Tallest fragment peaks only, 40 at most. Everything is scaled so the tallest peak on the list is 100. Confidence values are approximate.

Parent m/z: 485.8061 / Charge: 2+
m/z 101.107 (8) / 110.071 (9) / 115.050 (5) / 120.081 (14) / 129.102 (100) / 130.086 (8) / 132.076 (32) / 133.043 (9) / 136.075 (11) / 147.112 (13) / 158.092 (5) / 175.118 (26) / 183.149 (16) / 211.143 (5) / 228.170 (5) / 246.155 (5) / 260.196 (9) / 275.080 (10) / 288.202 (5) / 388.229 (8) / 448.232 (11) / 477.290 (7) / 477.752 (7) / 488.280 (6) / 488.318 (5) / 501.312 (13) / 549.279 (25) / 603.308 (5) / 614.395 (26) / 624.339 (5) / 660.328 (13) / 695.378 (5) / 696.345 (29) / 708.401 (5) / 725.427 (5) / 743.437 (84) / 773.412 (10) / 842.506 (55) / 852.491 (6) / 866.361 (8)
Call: KLDIRPTK
How sure: 0.95
Modified residues: none; Molecular formula: C43H79N13O12; Calculated mass: 969.5971 Da; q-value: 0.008; Measured neutral mass: 969.598 Da
Peak labels:
m/z 101.107 (8) "a1" / 110.071 (9) "?" / 115.050 (5) "?" / 120.081 (14) "?" / 129.102 (100) "y1-H2O" / 130.086 (8) "y1-NH3" / 132.076 (32) "?" / 133.043 (9) "?" / 136.075 (11) "?" / 147.112 (13) "y1" / 158.092 (5) "?" / 175.118 (26) "?" / 183.149 (16) "?" / 211.143 (5) "?" / 228.170 (5) "?" / 246.155 (5) "?" / 260.196 (9) "?" / 275.080 (10) "?" / 288.202 (5) "?" / 388.229 (8) "?" / 448.232 (11) "?" / 477.290 (7) "parent-NH3 2+" / 477.752 (7) "?" / 488.280 (6) "?" / 488.318 (5) "?" / 501.312 (13) "y4" / 549.279 (25) "?" / 603.308 (5) "?" / 614.395 (26) "y5" / 624.339 (5) "?" / 660.328 (13) "?" / 695.378 (5) "?" / 696.345 (29) "?" / 708.401 (5) "?" / 725.427 (5) "?" / 743.437 (84) "?" / 773.412 (10) "?" / 842.506 (55) "y7" / 852.491 (6) "?" / 866.361 (8) "?"
Further peaks fit a co-eluting peptide: QALGDIEAR, 2+, precursor 486.76. Ions: 175.118 is y1, 246.155 is y2, 488.280 is y4, 603.308 is y5, 660.328 is y6, 773.412 is y7

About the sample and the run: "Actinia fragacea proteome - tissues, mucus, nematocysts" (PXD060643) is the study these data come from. The biological source of the sample is Actinia fragacea. Sample conditions: material: nematocysts; extract: SDT buffer protein extract, trypsin digest. Protease for the digest: trypsin. What were the spectra measured on? Q Exactive HF.